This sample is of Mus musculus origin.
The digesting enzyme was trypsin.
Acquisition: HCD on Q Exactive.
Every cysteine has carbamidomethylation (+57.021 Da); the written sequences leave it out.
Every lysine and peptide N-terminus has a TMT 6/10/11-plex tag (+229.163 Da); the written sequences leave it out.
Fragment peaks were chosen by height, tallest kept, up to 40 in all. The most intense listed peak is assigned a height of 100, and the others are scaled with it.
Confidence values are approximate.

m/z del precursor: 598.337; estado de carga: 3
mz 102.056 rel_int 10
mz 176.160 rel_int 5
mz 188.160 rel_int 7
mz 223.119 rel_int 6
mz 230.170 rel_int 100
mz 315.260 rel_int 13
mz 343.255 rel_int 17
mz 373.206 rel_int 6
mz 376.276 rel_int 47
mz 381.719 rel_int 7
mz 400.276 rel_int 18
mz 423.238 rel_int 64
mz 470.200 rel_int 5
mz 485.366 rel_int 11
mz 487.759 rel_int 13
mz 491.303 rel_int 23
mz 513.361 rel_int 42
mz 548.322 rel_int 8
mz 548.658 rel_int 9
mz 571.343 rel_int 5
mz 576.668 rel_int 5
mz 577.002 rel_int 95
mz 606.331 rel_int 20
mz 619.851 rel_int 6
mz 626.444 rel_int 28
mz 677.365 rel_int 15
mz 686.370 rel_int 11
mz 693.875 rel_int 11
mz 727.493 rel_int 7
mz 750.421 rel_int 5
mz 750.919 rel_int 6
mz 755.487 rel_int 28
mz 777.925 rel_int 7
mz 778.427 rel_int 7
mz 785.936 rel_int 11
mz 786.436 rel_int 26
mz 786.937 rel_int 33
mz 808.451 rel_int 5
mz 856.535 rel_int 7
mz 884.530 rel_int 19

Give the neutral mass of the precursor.
The neutral mass is 1791.989 Da, from (m/z − 1.00728) × 3.

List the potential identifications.
#1 LGLLEEM[Oxidation]RDDK [almost certain]

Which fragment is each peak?
* 230.17 = cleaved tag
* 577.00 = precursor-CH4SO+++
* 376.28 = y1
* 513.36 = b3
* 626.44 = b4
* 755.49 = b5
* 491.30 = y2
* 606.33 = y3
* 884.53 = b6
* 400.28 = b2
* 343.26 = b1
* 315.26 = a1
* 485.37 = a3
* 102.06 = immonium E
* 856.54 = a6
* 727.49 = a5
* 381.72 = y4++
* 373.21 = y4-NH3++

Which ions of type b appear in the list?
b1, b2, b3, b4, b5 and b6.

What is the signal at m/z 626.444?
The peak at m/z 626.444 is the ion b4, which here means the first 4 residues (LGLL), charge 1+.